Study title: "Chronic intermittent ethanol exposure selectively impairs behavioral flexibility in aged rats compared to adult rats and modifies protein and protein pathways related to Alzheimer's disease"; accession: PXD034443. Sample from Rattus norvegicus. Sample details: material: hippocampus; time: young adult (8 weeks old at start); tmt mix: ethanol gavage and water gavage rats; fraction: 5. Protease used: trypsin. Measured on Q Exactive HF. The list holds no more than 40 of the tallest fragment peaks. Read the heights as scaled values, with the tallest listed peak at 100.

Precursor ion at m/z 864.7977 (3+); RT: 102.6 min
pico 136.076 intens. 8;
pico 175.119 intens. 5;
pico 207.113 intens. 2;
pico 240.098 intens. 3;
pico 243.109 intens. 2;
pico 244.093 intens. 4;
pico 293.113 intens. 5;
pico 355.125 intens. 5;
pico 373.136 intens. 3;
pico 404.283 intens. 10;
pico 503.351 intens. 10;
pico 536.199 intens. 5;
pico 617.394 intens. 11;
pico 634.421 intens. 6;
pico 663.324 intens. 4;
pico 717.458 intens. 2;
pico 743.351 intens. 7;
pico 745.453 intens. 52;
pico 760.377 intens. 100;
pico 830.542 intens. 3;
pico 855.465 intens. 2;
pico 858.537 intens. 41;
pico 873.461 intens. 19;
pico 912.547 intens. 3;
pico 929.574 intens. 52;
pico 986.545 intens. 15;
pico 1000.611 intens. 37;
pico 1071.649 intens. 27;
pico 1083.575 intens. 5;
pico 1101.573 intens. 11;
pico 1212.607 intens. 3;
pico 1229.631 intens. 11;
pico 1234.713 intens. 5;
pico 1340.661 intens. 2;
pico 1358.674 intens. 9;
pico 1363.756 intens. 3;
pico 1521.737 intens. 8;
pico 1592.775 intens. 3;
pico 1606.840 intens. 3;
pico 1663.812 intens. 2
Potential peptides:
* [TMTpro]-VVNQLAAAYEQDLLPGGC[Carbamidomethyl]TLR - very high
PTMs: a TMTpro tag on the N-terminus and carbamidomethylation on C18
Explained intensity: 96%
Bonds covered: 16 of 20
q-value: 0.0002
Observed mass: 2591.371 Da
Stretches of unproven order: G16-L20
Explained peaks:
136.076 → imm Y
175.119 → y1
243.109 → internal-NQ
244.093 → internal-QD
293.113 → internal-YE
355.125 → internal-EQD-18
373.136 → internal-EQD
404.283 → b1
503.351 → b2
536.199 → internal-YEQD
617.394 → b3
663.324 → y6
717.458 → a4
743.351 → y7-17
745.453 → b4
760.377 → y7
830.542 → a5
858.537 → b5
873.461 → y8
912.547 → b6-17
929.574 → b6
986.545 → y9
1000.611 → b7
1071.649 → b8
1101.573 → y10
1212.607 → y11-17
1229.631 → y11
1234.713 → b9
1340.661 → y12-18
1358.674 → y12
1363.756 → b10
1521.737 → y13
1592.775 → y14
1606.840 → b12
1663.812 → y15